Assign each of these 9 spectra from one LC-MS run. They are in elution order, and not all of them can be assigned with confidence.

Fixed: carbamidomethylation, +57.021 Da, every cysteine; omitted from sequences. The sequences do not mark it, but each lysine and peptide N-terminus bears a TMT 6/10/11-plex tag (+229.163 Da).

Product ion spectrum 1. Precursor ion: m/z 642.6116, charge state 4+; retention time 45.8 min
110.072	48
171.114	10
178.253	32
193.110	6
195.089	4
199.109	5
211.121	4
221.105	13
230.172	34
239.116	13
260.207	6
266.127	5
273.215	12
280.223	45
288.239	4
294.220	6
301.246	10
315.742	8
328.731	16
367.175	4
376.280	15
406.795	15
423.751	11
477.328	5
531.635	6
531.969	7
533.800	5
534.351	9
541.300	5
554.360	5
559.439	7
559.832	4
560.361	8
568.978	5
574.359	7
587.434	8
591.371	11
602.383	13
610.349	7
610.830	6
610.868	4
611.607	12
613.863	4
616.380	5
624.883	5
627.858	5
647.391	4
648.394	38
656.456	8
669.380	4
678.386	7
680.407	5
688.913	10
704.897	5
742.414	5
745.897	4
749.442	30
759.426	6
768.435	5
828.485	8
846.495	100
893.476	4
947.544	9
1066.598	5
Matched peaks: y1 +K = 376.280, y2 +T = 477.328, y3 +G = 534.351, y4 +G = 591.371, y5 +G = 648.394, y6 +T = 749.442, y7 +P = 846.495, y7^2 = 423.751, y8 +T = 947.544, b1 +K = 587.434, b1^2 = 294.220, b7^2 = 627.858, b8^2 +T = 678.386, b9^2 +Q = 742.414, y7-18 = 828.485, y9-18 = 1066.598, y9-18^2 = 533.800, b8-18^2 = 669.380, a1 = 559.439, internal TP-28 = 171.114, internal GH = 195.089, internal TP = 199.109, internal HT-28 = 211.121, internal HT-18 = 221.105, internal HT = 239.116, internal QH = 266.127, internal HTQ = 367.175, imm H = 110.072, cleaved tag = 230.172
Sequence: KCP(+15.99)VTGHTQHTPTGGGTK
Certainty: outside chance
Competing matches: KCPVTGH(+15.99)TQHTPTGGGTK (outside chance)
The site of the modification is ambiguous.

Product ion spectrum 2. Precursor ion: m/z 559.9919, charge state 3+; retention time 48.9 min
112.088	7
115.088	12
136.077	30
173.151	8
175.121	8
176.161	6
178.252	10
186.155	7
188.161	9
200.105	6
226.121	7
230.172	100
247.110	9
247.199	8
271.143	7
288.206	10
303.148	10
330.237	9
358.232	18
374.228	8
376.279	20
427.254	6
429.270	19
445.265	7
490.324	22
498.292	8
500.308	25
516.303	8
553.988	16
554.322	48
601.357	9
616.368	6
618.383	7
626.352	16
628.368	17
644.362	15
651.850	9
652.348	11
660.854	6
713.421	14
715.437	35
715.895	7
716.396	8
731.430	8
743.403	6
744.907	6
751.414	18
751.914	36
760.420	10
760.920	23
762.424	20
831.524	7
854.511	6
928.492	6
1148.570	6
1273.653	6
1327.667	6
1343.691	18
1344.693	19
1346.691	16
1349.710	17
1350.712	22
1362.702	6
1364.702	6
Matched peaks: y1 +K = 376.279, y2 +N = 490.324, y3 +Q = 618.383, y4 +P(+15.99) = 731.430, b1 +Q = 358.232, b2 +A = 429.270, b3 +A = 500.308, b4 +Q = 628.368, b9^2 = 651.850, y3-17 = 601.357, y4-18 = 713.421, a1 = 330.237, p-18^3 = 553.988, internal AAQ = 271.143, imm R-17 = 112.088, imm Y = 136.077, cleaved tag = 230.172, b9^2+i = 652.348
Sequence: QAAQYRP(+15.99)QNK
Certainty: uncertain
Competing matches: none

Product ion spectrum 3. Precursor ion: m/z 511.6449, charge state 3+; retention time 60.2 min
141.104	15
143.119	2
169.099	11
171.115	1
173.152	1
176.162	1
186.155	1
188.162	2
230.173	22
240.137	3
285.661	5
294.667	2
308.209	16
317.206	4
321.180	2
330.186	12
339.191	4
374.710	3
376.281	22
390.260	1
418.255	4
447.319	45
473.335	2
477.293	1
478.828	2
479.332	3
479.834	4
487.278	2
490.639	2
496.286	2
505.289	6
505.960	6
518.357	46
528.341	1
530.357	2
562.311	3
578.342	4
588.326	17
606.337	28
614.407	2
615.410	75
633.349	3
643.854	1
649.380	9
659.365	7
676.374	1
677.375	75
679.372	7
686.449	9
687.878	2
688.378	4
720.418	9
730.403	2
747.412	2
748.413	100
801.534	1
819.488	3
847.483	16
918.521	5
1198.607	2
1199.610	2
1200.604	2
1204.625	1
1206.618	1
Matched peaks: y1 +K = 376.281, y2 +A = 447.319, y3 +A = 518.357, y4 +P = 615.410, y4^2 = 308.209, y5 +A = 686.449, b1 +S = 317.206, b2 +T = 418.255, b3 +S = 505.289, b4 +T = 606.337, b5 +A = 677.375, b6 +A = 748.413, b7 +V = 847.483, b8 +A = 918.521, b3-18 = 487.278, b4-18 = 588.326, b5-18 = 659.365, b6-18 = 730.403, a2 = 390.260, a3 = 477.293, a4 = 578.342, a5 = 649.380, a6 = 720.418, a7 = 819.488, internal AP-28 = 141.104, internal AV-28 = 143.119, internal AP = 169.099, internal AV = 171.115, internal APA = 240.137, cleaved tag = 230.173
Sequence: STSTAAVAPAAK
Certainty: secure
Competing matches: none
Molecular formula: C61[13C]8H119N15[15N]2O21
Calculated monoisotopic mass: 1531.8976 Da
Backbone bonds with an ion: 11 of 11

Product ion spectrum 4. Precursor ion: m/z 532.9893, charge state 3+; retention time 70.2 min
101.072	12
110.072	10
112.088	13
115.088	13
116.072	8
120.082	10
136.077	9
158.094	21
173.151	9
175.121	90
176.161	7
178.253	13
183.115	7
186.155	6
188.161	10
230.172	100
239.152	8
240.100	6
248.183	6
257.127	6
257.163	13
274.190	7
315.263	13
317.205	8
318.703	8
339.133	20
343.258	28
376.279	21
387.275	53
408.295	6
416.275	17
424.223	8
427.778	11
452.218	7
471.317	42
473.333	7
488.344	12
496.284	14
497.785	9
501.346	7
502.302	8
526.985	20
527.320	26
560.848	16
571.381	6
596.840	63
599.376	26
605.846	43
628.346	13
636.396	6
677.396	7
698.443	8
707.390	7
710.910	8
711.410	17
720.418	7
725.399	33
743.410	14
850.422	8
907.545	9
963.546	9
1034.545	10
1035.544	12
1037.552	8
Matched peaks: y1 +R = 175.121, y2 +V = 274.190, y3 +I = 387.275, y4 +D = 502.302, y6 +P(+15.99)Q = 743.410, b1 +L = 343.258, b2 +Q = 471.317, b3 +Q = 599.376, b4 +V = 698.443, b5^2 +R = 427.778, b8^2 +P(+15.99)QD = 605.846, y1-17 = 158.094, y2-17 = 257.163, y6-18 = 725.399, b8-18^2 = 596.840, a1 = 315.263, a3 = 571.381, p-18^3 = 526.985, internal QQ = 257.127, imm Q = 101.072, imm R-17 = 112.088, cleaved tag = 230.172, p-18^3+i = 527.320
Sequence: LQQVRP(+15.99)QDIVR
Certainty: favoured
Competing matches: none

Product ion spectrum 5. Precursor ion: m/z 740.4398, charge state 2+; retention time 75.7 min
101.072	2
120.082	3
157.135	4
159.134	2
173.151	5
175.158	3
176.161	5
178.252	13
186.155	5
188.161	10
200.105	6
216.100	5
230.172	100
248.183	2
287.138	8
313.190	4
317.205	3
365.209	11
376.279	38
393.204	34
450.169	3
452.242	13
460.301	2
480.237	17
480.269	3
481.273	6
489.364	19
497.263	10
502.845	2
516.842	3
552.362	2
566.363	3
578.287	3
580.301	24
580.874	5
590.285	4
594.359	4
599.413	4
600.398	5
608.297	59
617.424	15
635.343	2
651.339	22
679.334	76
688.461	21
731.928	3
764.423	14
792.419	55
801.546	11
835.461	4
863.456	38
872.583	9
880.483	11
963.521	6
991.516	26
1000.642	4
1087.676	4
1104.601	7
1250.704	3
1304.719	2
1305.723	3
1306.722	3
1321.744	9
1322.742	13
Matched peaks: y1 +K = 376.279, y2 +L = 489.364, y3 +Q = 617.424, y4 +A = 688.461, y5 +L = 801.546, y6 +A = 872.583, y7 +Q = 1000.642, y8 +S = 1087.676, b1 +M(+31.99) = 393.204, b2 +S = 480.237, b3 +Q = 608.297, b4 +A = 679.334, b5 +L = 792.419, b6 +A = 863.456, b7 +Q = 991.516, b8 +L = 1104.601, y3-18 = 599.413, y3-17 = 600.398, b3-18 = 590.285, a1 = 365.209, a2 = 452.242, a3 = 580.301, a4 = 651.339, a5 = 764.423, a6 = 835.461, a7 = 963.521, p-17^2 = 731.928, internal QA = 200.105, internal SQ = 216.100, internal SQA = 287.138, internal QAL = 313.190, imm Q = 101.072, cleaved tag = 230.172
Sequence: M(+31.99)SQALAQLK
Certainty: probable
Competing matches: none
Molecular formula: C58[13C]8H116N14[15N]2O19S
Calculated monoisotopic mass: 1478.8532 Da
Backbone bonds with an ion: 8 of 8

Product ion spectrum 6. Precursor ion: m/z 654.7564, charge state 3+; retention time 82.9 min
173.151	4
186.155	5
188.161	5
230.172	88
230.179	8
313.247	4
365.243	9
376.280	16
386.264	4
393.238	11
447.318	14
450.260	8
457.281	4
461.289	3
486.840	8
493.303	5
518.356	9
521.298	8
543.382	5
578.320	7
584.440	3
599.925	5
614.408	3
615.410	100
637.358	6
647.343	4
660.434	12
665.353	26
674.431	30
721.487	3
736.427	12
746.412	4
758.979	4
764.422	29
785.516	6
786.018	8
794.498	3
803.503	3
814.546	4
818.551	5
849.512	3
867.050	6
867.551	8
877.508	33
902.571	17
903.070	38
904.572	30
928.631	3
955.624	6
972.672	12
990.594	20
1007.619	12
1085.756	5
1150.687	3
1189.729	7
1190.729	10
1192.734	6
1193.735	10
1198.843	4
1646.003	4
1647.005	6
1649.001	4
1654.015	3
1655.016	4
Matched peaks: y1 +K = 376.280, y2 +A = 447.318, y3 +A = 518.356, y4 +P = 615.410, y5 +K = 972.672, y5^2 = 486.840, y6 +L = 1085.756, y6^2 = 543.382, y7 +L = 1198.843, y7^2 = 599.925, y10^2 +GSV = 721.487, y12^2 +GA = 785.516, b1 +Y = 393.238, b2 +G = 450.260, b3 +A = 521.298, b4 +G = 578.320, b5 +S = 665.353, b6 +V = 764.422, b7 +L = 877.508, b8 +L = 990.594, b9^2 +K = 674.431, b5-18 = 647.343, b6-18 = 746.412, a1 = 365.243, a3 = 493.303, a5 = 637.358, a6 = 736.427, a7 = 849.512, internal LLK = 584.440, cleaved tag = 230.172, y12^2+i = 786.018
Sequence: YGAGSVLLKPAAK
Certainty: secure
Competing matches: none
Molecular formula: C83[13C]12H159N18[15N]3O22
Calculated monoisotopic mass: 1961.2282 Da
Backbone bonds with an ion: 12 of 12

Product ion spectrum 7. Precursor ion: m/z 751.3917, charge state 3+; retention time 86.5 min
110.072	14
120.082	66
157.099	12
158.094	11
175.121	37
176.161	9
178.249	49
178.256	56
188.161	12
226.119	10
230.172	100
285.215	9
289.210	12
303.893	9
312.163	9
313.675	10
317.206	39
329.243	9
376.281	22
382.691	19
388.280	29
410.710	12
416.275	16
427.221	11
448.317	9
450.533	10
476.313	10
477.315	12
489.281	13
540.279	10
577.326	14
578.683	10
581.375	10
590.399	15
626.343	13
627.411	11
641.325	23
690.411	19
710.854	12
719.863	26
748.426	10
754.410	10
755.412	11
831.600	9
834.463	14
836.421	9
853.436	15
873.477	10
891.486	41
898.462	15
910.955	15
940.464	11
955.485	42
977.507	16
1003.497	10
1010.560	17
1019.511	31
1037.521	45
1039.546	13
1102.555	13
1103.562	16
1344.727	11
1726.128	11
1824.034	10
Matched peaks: y1 +R = 175.121, y5 = 489.281, y6 +H = 626.343, y6^2 = 313.675, y8 +P(+15.99)N = 853.436, y8^2 = 427.221, y9 +S = 940.464, y10 +P = 1037.521, b2 +M(+15.99)Y = 540.279, b3 +T = 641.325, b4 +L = 754.410, b6 +GS = 898.462, b7 +G = 955.485, b8 +F = 1102.555, y1-17 = 158.094, y10-18 = 1019.511, b3-64 = 577.326, b4-64 = 690.411, b6-64 = 834.463, b7-64 = 891.486, imm H = 110.072, imm F = 120.082, cleaved tag = 230.172, b8+i = 1103.562
Sequence: M(+15.99)YTLGSGFIPSP(+15.99)NHSGGLR
Certainty: favoured
Competing matches: none

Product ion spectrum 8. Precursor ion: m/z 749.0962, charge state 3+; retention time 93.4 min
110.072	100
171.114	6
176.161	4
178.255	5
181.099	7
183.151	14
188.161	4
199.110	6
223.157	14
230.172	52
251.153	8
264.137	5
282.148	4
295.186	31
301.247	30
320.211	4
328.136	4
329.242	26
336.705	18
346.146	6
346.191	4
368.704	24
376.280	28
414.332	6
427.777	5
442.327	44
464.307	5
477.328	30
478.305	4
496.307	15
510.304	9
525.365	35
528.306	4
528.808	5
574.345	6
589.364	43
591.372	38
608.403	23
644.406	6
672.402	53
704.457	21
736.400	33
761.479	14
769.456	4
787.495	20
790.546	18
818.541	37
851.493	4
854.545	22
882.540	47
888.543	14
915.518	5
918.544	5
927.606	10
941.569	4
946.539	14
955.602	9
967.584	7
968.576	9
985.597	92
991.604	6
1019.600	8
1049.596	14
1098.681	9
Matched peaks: y1 +K = 376.280, y2 +T = 477.328, y3 +N = 591.372, y4 +L = 704.457, y5 +M(+15.99) = 851.493, y7 +PT = 1049.596, b1 +V = 329.242, b2 +L = 442.327, b4 +MM(+31.99) = 736.400, b6 +PL = 946.539, y3-17 = 574.345, y5-64 = 787.495, y6-64 = 888.543, y7-64 = 985.597, y8-64 = 1098.681, a1 = 301.247, a2 = 414.332, a6 = 918.544, internal PTM(+15.99)-18 = 328.136, internal PTM(+15.99) = 346.146, imm H = 110.072, cleaved tag = 230.172
Sequence: VLMM(+31.99)PLHLPTM(+15.99)LNTK
Certainty: uncertain
Competing matches: VLM(+31.99)MPLHLPTM(+15.99)LNTK (outside chance)
The site of the modification is ambiguous.

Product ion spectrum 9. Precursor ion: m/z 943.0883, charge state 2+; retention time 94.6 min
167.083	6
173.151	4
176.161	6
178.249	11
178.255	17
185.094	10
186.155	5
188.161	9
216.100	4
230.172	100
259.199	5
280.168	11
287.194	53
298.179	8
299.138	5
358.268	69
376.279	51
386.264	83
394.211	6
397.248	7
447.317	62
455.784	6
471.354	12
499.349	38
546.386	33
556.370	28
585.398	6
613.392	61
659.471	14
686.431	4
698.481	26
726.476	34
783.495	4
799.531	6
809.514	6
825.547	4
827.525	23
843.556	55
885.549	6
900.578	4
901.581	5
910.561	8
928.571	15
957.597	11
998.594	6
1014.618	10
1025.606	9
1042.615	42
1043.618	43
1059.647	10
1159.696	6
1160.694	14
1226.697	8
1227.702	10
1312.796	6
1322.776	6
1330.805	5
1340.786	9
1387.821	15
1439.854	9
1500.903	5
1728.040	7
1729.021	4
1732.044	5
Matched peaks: y1 +K = 376.279, y2 +A = 447.317, y3 +V = 546.386, y4 +L = 659.471, y6 +PS = 843.556, y7 +N = 957.597, y9 +TT = 1159.696, b1 +G = 287.194, b2 +V = 386.264, b3 +I = 499.349, b4 +G = 556.370, b5 +G = 613.392, b6 +I = 726.476, b7 +T = 827.525, b8 +T = 928.571, b9 +N = 1042.615, b11 +PS = 1226.697, y6-18 = 825.547, b7-18 = 809.514, b8-18 = 910.561, a1 = 259.199, a2 = 358.268, a3 = 471.354, a5 = 585.398, a6 = 698.481, a7 = 799.531, a8 = 900.578, a9 = 1014.618, internal PS-18 = 167.083, internal PS = 185.094, internal TN = 216.100, internal PSL-18 = 280.168, internal PSL = 298.179, internal NPS = 299.138, internal PSLV = 397.248, cleaved tag = 230.172, b9+i = 1043.618, b11+i = 1227.702
Sequence: GVIGGITTNPSLVAK
Certainty: secure
Competing matches: none
Molecular formula: C79[13C]8H151N19[15N]2O24
Calculated monoisotopic mass: 1884.1450 Da
Backbone bonds with an ion: 13 of 14

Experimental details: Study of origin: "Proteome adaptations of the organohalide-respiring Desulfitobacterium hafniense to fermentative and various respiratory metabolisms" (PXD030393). The biological source of the sample is Desulfitobacterium hafniense DCB-2. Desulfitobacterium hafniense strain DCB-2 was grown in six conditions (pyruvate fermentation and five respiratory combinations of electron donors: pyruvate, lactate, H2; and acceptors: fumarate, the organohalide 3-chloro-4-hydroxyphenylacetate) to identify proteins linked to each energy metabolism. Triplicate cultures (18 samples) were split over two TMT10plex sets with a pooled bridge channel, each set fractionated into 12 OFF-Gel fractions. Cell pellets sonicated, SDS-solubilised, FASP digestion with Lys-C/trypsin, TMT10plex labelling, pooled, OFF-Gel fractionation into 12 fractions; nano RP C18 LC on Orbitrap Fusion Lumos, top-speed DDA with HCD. Conditions of this sample: strain: DCB-2; material: cells; extract: OFF-Gel peptide fraction; fraction: 12. Proteins were subjected to digestion with trypsin. MS/MS on Orbitrap Fusion Lumos, fragmentation by HCD.